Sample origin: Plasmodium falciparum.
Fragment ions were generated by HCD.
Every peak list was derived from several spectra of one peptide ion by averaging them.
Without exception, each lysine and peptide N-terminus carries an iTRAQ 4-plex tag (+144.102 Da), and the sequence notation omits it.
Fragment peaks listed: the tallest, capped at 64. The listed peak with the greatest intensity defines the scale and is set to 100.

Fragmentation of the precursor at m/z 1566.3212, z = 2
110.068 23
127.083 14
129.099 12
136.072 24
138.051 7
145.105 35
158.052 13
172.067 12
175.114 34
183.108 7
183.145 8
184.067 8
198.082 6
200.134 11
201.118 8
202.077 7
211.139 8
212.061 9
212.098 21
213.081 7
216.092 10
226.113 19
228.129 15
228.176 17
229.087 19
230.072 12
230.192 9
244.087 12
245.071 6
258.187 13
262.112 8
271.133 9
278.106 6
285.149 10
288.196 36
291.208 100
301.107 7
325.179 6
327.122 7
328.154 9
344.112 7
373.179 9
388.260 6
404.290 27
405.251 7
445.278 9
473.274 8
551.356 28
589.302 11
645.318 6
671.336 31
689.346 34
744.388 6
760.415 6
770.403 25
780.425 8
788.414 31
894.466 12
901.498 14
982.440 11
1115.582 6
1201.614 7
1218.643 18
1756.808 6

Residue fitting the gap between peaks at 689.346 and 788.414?
For a gap of 99.068, the match is valine (V), with residue mass 99.068.

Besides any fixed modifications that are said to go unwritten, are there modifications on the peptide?
Negative.

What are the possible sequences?
ISQDTVIVDVNDELLDPNINNDFIK
Confidence: 0.99

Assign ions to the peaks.
y1 at 291.208, whole tag at 145.105, b5 at 689.346, b5-H2O at 671.336, b6 at 788.414, y3 at 551.356, y2 at 404.290, b6-H2O at 770.403, internal PN at 212.098, internal NN at 229.087, y9 at 1218.643, internal NI at 228.129, b7 at 901.498, b1 at 258.187, internal ND at 230.072, y6 at 894.466, internal QD at 244.087, internal NI-CO at 200.134, internal SQ at 216.092, a1 at 230.192, a3 at 445.278, y5 at 780.425, internal TV at 201.118, b3 at 473.274, internal DPN at 327.122, internal DP at 213.081, internal TV-H2O at 183.108, y9-NH3 at 1201.614, internal ND-CO at 202.077, internal NND at 344.112, b9 at 1115.582, a6 at 760.415, internal PNI at 325.179, internal SQ-H2O at 198.082, internal DE at 245.071

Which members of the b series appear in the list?
b1, b3, b5, b6, b7 and b9.

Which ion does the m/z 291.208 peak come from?
The signal at m/z 291.208 is annotated y1: the last residue (K), charge 1+.

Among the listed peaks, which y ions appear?
y1, y2, y3, y5, y6 and y9.